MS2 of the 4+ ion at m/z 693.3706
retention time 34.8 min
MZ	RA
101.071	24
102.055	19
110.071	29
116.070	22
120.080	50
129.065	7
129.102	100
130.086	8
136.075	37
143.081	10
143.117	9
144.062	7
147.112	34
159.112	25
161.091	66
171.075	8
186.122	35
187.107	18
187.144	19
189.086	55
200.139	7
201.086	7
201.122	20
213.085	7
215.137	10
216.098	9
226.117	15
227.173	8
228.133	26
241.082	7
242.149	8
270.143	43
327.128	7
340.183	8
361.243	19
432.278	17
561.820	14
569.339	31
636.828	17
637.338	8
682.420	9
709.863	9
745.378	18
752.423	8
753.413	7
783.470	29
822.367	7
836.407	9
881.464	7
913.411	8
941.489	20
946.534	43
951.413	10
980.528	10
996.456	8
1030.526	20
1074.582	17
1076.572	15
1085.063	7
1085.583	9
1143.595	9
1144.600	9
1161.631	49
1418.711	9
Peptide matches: {"TSVEGKPLELNLAEQSQYTLHATIK": "high"}
Formula: C122H200N32O41
Theoretical neutral mass: 2769.4549 Da
Precursor error: -0.6 ppm
Share of listed intensity explained: 75%
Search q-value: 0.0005
Organism: Vibrio cholerae
Residues the ladder does not order: T1-S2, V3-K6, P7-E9, L10-L12, E14-Q15, T23-I24
Marked peaks:
101.071 immonium Q
102.055 immonium E
110.071 immonium H
129.102 y1-H2O
130.086 y1-NH3
136.075 immonium Y
147.112 y1
159.112 int(SV-CO)
161.091 a2
171.075 b2-H2O
186.122 int(GK)
187.107 int(SV)
187.144 int(TL-CO)
189.086 b2
200.139 int(LN-CO)
201.086 int(AE)
215.137 int(TL)
216.098 int(QS)
228.133 int(LN)
270.143 b3-H2O
340.183 int(PLE)
361.243 y3
432.278 y4
569.339 y5
636.828 y11-NH3++
682.420 y6
709.863 y12++
745.378 y13++
783.470 y7
941.489 b9
946.534 y8
1074.582 y9
1076.572 y19-NH3++
1085.063 y19++
1143.595 y10-H2O
1144.600 y10-NH3
1161.631 y10
1418.711 y12

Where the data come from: Organism(s): Vibrio cholerae O1 biovar El Tor str. N16961. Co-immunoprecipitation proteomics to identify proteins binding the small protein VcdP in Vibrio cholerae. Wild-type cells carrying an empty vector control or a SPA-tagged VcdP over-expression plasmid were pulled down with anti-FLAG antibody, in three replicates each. The sample: material: cell lysate immunoprecipitate; genotype: wild type with SPA-tagged vcdP over-expression plasmid; treatment: anti-FLAG pull-down; medium: LB; time: mid-log phase. The digestion used trypsin. Instrument: Q Exactive Plus (fragmentation by HCD).